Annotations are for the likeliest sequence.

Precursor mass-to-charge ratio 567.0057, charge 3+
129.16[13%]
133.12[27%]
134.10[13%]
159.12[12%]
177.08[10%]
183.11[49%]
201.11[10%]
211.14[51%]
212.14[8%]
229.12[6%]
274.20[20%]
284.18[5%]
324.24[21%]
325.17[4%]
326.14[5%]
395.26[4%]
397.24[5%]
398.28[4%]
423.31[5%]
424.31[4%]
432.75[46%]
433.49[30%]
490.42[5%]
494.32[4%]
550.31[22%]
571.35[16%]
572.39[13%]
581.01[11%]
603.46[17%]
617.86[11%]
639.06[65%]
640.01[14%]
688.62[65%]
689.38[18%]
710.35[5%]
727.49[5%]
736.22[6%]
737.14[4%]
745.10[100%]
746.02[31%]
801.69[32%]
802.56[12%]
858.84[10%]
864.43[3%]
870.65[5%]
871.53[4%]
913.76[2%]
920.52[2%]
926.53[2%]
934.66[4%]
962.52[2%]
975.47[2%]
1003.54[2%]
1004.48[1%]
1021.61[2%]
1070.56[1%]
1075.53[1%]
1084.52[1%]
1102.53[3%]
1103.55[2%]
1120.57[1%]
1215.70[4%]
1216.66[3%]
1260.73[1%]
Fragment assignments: 745.10 is y13++, 688.62 is y12++, 639.06 is y11++, 211.14 is b2, 183.11 is a2, 432.75 is y7++, 801.69 is y14++, 324.24 is b3, 274.20 is y2, 603.46 is y10++, 423.31 is b4, 710.35 is y6-NH3, 727.49 is y6, 490.42 is y8++, 494.32 is b5, 395.26 is a4, 864.43 is y7
Proposed sequence: PLLVALLDHPRAEVR (confidence 99%)
Modifications: none; Calculated monoisotopic mass: 1697.9941 Da; Bond coverage: 9 of 14; Protein match: Splicing regulator ARVCF (Arvcf, P98203); Protein positions: 405-419; Taxon: Mus musculus; Precursor neutral mass: 1697.995 Da; Peptide ends: one end was not made by the enzyme; Order not fixed by the main ion series: P10-E13, V14-R15

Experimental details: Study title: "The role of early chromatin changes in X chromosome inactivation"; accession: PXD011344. The sample was obtained from Mus musculus. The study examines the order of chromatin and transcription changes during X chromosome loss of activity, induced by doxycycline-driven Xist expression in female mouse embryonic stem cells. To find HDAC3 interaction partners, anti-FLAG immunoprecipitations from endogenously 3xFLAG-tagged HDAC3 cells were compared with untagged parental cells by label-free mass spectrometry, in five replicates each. Experimental condition: strain: TX1072 female embryonic stem cell line or derived clone; material: embryonic stem cell nuclear extract; extract: anti-FLAG immunoprecipitation, on-bead digest. Proteolysis: trypsin. For these measurements the instrument was Orbitrap Fusion and fragmentation was done by HCD. Expect fragment mass errors of up to 0.5 m/z.